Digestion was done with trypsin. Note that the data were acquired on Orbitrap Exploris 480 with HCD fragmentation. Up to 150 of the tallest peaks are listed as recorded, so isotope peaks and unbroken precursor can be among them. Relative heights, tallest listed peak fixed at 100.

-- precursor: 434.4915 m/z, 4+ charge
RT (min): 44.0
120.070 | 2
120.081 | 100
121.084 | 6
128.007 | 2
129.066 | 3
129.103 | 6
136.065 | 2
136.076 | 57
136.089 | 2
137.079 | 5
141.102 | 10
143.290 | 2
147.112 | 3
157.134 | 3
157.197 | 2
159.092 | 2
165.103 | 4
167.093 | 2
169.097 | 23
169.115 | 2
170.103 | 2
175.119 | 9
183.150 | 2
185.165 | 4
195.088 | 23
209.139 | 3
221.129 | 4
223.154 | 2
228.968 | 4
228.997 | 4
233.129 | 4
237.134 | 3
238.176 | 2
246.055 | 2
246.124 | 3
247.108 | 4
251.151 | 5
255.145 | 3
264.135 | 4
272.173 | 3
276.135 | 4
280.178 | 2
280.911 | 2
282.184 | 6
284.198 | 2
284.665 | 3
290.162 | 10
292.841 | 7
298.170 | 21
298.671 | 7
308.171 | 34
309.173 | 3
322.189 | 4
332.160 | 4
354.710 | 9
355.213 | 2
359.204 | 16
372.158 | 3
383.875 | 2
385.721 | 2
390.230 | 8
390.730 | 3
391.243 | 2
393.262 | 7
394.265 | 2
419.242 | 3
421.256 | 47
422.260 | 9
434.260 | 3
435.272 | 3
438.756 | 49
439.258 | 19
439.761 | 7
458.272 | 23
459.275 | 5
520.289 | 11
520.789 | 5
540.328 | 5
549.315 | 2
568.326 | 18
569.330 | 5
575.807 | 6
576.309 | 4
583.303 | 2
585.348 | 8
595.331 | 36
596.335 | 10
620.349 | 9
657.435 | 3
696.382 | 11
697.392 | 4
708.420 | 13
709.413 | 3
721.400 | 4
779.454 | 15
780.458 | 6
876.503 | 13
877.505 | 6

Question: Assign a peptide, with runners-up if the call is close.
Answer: HGIIFQYPAIHVSPR
Probability: 99%

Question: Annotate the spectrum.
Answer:
- y1, 175.119
- y2, 272.173
- y3, 359.204
- y4, 458.272
- y5, 595.331
- y5++, 298.170
- y6, 708.420
- y6++, 354.710
- y7, 779.454
- y7++, 390.230
- y8, 876.503
- y8++, 438.756
- y8+++, 292.841
- y9++, 520.289
- b2, 195.088
- b3, 308.171
- b4, 421.256
- b5, 568.326
- b5++, 284.665
- b6, 696.382
- y2-NH3, 255.145
- y4-NH3++, 221.129
- y10-NH3++, 575.807
- b3-H2O, 290.162
- a2, 167.093
- a3, 280.178
- a4, 393.262
- a5, 540.328
- internal PA-CO, 141.102
- internal PA, 169.097
- internal HV-CO, 209.139
- internal IH-CO, 223.154
- internal HV, 237.134
- internal IH, 251.151
- internal FQ, 276.135
- internal PAI, 282.184
- internal GII, 284.198
- internal AIH, 322.189
- internal YPA, 332.160
- internal PAIH, 419.242
- F immonium, 120.081
- Y immonium, 136.076
- F immonium isotope, 121.084
- Y immonium isotope, 137.079
- internal PA isotope, 170.103
- y5++ isotope, 298.671
- b3 isotope, 309.173
- y6++ isotope, 355.213
- y7++ isotope, 390.730
- a4 isotope, 394.265
- b4 isotope, 422.260
- y8++ isotope, 439.258
- y8++ 2nd isotope, 439.761
- y4 isotope, 459.275
- y9++ isotope, 520.789
- b5 isotope, 569.330
- y10-NH3++ isotope, 576.309
- y5 isotope, 596.335
- y7 isotope, 780.458
- y8 isotope, 877.505

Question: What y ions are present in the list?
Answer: y1, y2, y3, y4, y5, y6, y7, y8 and y9.

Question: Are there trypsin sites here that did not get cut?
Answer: Count: 0.